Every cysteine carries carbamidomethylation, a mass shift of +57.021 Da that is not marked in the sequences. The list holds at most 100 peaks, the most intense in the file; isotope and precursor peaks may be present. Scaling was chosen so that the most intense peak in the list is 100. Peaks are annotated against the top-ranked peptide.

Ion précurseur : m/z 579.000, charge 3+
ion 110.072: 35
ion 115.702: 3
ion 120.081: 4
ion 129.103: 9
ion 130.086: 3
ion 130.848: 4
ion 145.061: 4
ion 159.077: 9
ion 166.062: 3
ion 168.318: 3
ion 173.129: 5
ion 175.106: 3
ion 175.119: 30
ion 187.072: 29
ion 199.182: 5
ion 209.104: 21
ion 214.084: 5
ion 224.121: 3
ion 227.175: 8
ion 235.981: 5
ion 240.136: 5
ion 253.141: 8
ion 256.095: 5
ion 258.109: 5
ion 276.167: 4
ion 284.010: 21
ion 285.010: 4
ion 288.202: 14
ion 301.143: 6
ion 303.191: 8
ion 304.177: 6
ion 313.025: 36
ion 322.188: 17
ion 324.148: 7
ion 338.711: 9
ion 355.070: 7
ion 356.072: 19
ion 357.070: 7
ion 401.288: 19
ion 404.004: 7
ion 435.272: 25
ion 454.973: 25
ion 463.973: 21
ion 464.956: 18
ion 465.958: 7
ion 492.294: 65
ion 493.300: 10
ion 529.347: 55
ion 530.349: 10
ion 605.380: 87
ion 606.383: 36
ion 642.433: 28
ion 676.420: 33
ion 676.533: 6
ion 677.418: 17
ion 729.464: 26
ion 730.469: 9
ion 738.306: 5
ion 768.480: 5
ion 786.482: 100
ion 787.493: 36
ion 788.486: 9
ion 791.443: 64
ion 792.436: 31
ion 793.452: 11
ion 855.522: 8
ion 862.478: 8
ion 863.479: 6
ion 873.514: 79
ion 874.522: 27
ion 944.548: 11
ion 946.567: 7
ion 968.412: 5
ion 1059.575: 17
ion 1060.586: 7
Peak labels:
| m/z | ion |
|---|---|
| 110.07 | Imm-H |
| 145.06 | internal-SG |
| 159.08 | internal-AS |
| 175.12 | y1 |
| 187.07 | internal-AD |
| 199.18 | internal-LL-CO |
| 209.10 | b2 |
| 227.18 | internal-LL |
| 258.11 | internal-ADA |
| 288.20 | y2 |
| 303.19 | b6^2 |
| 304.18 | b3-H2O |
| 322.19 | b3 |
| 338.71 | b7^2 |
| 401.29 | y3 |
| 435.27 | b4 |
| 492.29 | b5 |
| 493.30 | b5 13C |
| 529.35 | y4 |
| 530.35 | y4 13C |
| 605.38 | b6 |
| 606.38 | b6 13C |
| 642.43 | y5 |
| 676.42 | b7 |
| 677.42 | b7 13C |
| 729.46 | y6 |
| 730.47 | y6 13C |
| 768.48 | y7-H2O |
| 786.48 | y7 |
| 787.49 | y7 13C |
| 791.44 | b8 |
| 862.48 | b9 |
| 863.48 | b9 13C |
| 873.51 | y8 |
| 874.52 | y8 13C |
| 944.55 | y9 |
| 1059.58 | y10 |
| 1060.59 | y10 13C |
Suggested sequence: HALLGLADASGSIQLLR (0.99)
Modifications: none
Calculated monoisotopic mass: 1733.9788 Da
Explained intensity: 74%
Bond coverage: 15 of 16
Protein: Diphthine methyltransferase (DPH7, Q9BTV6)
Location: 104-120
Order not fixed by the main ion series: H1-A2

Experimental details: The sample was obtained from Homo sapiens. Spectra were acquired by HCD fragmentation.